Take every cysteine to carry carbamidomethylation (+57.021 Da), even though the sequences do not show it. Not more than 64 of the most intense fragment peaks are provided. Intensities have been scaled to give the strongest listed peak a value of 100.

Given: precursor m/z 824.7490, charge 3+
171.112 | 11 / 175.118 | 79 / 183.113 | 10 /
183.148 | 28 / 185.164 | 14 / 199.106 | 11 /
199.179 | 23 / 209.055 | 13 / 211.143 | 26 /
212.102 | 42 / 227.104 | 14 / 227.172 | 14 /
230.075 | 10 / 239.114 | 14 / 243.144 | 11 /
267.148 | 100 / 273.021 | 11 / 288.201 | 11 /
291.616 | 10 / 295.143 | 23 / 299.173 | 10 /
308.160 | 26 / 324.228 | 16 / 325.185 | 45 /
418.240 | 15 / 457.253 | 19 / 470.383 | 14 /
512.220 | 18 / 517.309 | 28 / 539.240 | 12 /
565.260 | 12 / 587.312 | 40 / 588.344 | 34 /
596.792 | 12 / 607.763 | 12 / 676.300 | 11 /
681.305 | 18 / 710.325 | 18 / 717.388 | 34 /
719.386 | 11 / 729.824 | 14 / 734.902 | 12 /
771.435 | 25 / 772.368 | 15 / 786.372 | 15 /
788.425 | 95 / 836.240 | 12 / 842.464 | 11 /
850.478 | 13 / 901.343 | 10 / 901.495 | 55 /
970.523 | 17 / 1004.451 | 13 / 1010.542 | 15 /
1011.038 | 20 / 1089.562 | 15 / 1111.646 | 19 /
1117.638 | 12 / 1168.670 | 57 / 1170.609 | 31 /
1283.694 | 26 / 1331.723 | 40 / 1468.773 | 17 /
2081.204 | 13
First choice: FFGDWLHTHYGPLLAEAVATAR
Estimated confidence: 99%
Other possibilities: none close
Explained intensity: 50%
Backbone bonds with an ion: 13 of 21
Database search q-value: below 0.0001
Protein: Chromosomal replication initiator protein DnaA (dnaA, A0A0K2G696)
Taxon: Nitrospira moscoviensis
Fragment matches:
- y(1), 175.12
- y(4), 418.24
- y(5), 517.31
- y(6), 588.34
- y(7), 717.39
- y(8), 788.43
- y(11), 1111.65
- y(12), 1168.67
- y(13), 1331.72
- y(14), 1468.77
- y(14)++, 734.90
- y(20)++, 1089.56
- b(2), 295.14
- b(8), 1004.45
- b(11)++, 681.31
- b(12)++, 729.82
- b(13)++, 786.37
- a(2), 267.15
- internal-AV, 171.11
- internal-PL-CO, 183.15
- internal-PL, 211.14
- internal-HT, 239.11
- internal-PLL, 324.23

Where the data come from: The sample was obtained from Nitrospira moscoviensis. The enzyme used for digestion was trypsin. The data come from Q Exactive.